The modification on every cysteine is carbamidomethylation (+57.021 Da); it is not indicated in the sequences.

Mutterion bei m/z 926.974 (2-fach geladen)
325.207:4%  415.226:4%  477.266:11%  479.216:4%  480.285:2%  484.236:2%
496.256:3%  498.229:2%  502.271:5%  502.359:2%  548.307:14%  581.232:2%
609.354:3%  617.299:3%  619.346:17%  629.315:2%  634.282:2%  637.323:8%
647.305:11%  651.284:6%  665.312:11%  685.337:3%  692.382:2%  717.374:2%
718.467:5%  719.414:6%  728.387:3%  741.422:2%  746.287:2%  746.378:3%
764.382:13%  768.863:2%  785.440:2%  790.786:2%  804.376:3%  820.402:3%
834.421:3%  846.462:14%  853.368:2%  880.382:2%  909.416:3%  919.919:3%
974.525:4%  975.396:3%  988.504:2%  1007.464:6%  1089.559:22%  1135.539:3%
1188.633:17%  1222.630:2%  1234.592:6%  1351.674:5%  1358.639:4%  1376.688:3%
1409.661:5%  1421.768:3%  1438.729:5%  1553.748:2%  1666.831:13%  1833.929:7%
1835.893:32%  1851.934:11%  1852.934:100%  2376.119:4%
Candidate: SVLDSYVDQQVAAGTATK
P(correct): 99%
PTMs: none
Backbone bonds with an ion: 12 of 17
Order taken from the database: S1-V2, G14-K18
Ion assignments:
- 415.226: b4
- 477.266: y5
- 479.216: LDSY internal
- 484.236: b5-H2O
- 548.307: y6
- 619.346: y7
- 637.323: a6
- 647.305: b6-H2O
- 665.312: b6
- 746.378: b7-H2O
- 764.382: b7
- 768.863: y15-NH3++
- 846.462: y9
- 974.525: y10
- 1007.464: b9
- 1089.559: y11
- 1135.539: b10
- 1188.633: y12
- 1234.592: b11
- 1351.674: y13
- 1358.639: b13-H2O
- 1376.688: b13
- 1438.729: y14
- 1553.748: y15
- 1666.831: y16
- 1852.934: prec

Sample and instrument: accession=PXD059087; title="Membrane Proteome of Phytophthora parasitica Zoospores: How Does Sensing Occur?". In terms of species, the sample is from Phytophthora nicotianae. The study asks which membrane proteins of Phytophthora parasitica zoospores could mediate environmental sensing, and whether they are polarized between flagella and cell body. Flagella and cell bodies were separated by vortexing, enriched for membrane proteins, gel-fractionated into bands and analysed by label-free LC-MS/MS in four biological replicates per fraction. Experimental condition: material: zoospore flagella membrane fraction; time: zoospore stage; medium: V8 liquid medium, then 2% water agar for 7 days, zoospores released in water; extract: membrane-enriched (Mem-PER), SDS-PAGE gel band in-gel tryptic digest. Proteins were cut into peptides with trypsin. Instrument: timsTOF Pro.